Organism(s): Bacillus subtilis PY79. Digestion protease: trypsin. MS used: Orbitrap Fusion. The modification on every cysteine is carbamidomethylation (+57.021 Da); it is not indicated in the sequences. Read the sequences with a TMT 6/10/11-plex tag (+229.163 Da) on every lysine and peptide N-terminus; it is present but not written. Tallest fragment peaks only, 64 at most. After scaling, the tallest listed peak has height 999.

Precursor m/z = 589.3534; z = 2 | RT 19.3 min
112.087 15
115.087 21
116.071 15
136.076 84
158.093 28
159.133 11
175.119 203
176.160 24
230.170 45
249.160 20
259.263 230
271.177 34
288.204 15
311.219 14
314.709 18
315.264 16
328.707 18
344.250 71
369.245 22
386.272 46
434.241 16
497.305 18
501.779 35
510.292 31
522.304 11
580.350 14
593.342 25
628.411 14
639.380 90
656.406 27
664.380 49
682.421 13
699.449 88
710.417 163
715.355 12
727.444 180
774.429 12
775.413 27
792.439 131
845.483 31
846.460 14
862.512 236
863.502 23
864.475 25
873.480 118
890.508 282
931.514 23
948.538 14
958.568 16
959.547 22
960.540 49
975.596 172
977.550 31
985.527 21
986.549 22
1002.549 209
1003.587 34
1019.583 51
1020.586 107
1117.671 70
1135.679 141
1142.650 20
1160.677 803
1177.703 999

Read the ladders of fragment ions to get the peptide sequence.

The 2+ precursor at m/z 589.3534 corresponds to a neutral mass of 1176.692 Da.

The y ions, taken from the C-terminus, build up from water plus a proton (19.018):
y1 175.119: +156.101 = R
y2 288.204: +113.085 = L/I
y4 522.304: +234.100 = a gap consistent with A + Y, or F + S, or H + P
y5 593.342: +71.038 = A
y6 664.380: +71.038 = A
y7 792.439: +128.059 = Q
Going from the last y ion to the whole peptide (MH+): 385.26 = R with the terminal +229.16

Beginning at a proton (1.007), read the b ions from the N-terminus:
b1 386.272: +385.265 = R with the terminal +229.16
b ion 656.406: +270.134 = a gap consistent with N + R
b ion 727.444: +71.038 = A
b ion 890.508: +163.064 = Y
b ion 1003.587: +113.079 = L/I
Last b ion to MH+ minus water: 156.10 = R

So the match is RQAAAYIR, and its mass works out to 1176.693 Da. The masses do not tell L from I, so that choice is not read from the ladders.

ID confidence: 99%
Peaks accounted for: immonium R-NH3 at 112.087, immonium Y at 136.076, y1-NH3 at 158.093, y1 at 175.119, tag ion at 230.170, y2-NH3 at 271.177, y2 at 288.204, b4^2 at 328.707, b1 at 386.272, y3-NH3 at 434.241, b2-NH3 at 497.305, y4 at 522.304, precursor-H2O^2 at 580.350, y5 at 593.342, a4 at 628.411, b4-NH3 at 639.380, b4 at 656.406, y6 at 664.380, a5 at 699.449, b5-NH3 at 710.417, b5 at 727.444, y7-NH3 at 775.413, y7 at 792.439, a6 at 862.512, b6-NH3 at 873.480, b6 at 890.508, a7 at 975.596, b7 at 1003.587, precursor at 1177.703